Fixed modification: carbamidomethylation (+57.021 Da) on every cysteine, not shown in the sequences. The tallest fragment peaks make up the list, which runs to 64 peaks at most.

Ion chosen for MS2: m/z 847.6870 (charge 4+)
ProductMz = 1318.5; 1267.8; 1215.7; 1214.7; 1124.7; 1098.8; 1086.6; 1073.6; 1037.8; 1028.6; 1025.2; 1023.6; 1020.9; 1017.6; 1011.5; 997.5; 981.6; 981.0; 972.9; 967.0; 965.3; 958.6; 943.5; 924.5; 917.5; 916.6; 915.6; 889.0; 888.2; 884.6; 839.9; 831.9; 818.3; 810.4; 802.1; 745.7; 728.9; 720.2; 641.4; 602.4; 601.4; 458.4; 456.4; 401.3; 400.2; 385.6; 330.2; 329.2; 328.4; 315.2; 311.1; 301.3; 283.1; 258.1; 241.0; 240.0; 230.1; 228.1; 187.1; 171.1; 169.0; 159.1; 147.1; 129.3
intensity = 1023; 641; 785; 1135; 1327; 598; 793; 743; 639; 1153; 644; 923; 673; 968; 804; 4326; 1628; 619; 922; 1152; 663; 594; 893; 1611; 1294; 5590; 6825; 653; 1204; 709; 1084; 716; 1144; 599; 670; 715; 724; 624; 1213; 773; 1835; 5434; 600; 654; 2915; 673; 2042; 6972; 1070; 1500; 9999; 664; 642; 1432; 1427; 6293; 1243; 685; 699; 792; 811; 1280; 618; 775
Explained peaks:
ion	m/z
y1	147.1
y3	315.2
y9	915.6
y9++	458.4
y10	1028.6
y12	1214.7
y14++	728.9
y15++	810.4
y17++	924.5
b2	171.1
b3	258.1
b4	329.2
b5	400.2
b19++	967.0
b4-H2O	311.1
a3	230.1
immonium W	159.1
b5 13C	401.3
y12 13C	1215.7
Peptide call: (+27.99)-AASAAPAWTGQTAEAKDLYELGEIPPLGHVPAK
ID confidence: 0.40
Also possible: none of these (prob. 0.60)
Precursor neutral mass: 3386.719 Da

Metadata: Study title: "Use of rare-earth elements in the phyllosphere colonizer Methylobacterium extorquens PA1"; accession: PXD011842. This one is from Methylorubrum extorquens PA1. Cells lysed in 8 M urea by sonication, reduced with TCEP, alkylated with iodoacetamide, trypsin-digested, C18-desalted; nanoLC on a 50 cm EASY-Spray C18 column, Orbitrap Fusion DDA top-speed with HCD and ion-trap MS2. The sample: strain: PA1; material: bacterial cells. The digest was prepared with trypsin. Spectra were acquired by HCD fragmentation; the instrument was Orbitrap Fusion. Expect fragment mass errors of up to 0.5 m/z.